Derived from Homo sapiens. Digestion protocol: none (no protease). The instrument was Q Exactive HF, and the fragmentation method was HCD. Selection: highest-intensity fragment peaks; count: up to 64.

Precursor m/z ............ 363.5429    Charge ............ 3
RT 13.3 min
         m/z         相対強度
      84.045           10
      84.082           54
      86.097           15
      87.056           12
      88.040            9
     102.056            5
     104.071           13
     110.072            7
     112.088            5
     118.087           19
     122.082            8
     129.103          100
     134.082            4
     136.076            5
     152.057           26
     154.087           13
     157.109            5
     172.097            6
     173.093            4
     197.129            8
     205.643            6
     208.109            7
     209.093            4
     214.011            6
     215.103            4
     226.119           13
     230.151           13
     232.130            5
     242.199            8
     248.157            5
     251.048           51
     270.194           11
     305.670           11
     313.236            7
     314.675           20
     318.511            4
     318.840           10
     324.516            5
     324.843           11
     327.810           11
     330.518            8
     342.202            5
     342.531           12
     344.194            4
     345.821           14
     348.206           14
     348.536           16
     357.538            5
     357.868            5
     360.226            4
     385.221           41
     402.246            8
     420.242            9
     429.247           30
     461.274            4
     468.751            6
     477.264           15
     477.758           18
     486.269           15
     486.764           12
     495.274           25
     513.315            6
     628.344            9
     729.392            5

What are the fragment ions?
mz,ion
118.087,y1
232.130,y2
360.226,y3
461.274,y4
270.194,b2
385.221,b3
513.315,b4
628.344,b5
314.675,b5(2+)
729.392,b6
429.247,b7(2+)
486.269,b8(2+)
215.103,y2-17
248.157,b4-18(2+)
305.670,b5-18(2+)
420.242,b7-18(2+)
477.264,b8-18(2+)
477.758,b8-17(2+)
242.199,a2
357.538,prec-18(3+)
357.868,prec-17(3+)
344.194,internal-TKN
84.082,Imm-K-17
86.097,Imm-L/I
87.056,Imm-N
88.040,Imm-D
112.088,Imm-R-17

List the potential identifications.
  RIDKDTKNV	secure, 99%

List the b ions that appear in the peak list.
b2, b3, b4, b5, b6, b7 and b8.

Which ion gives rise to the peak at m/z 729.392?
Peak at m/z 729.392, assigned b6: the first 6 residues (RIDKDT), charge 1+.

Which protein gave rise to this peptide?
Cilia- and flagella-associated protein 97 (CFAP97, Q9P2B7), residues 43 to 51.

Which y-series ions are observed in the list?
y1, y2, y3 and y4.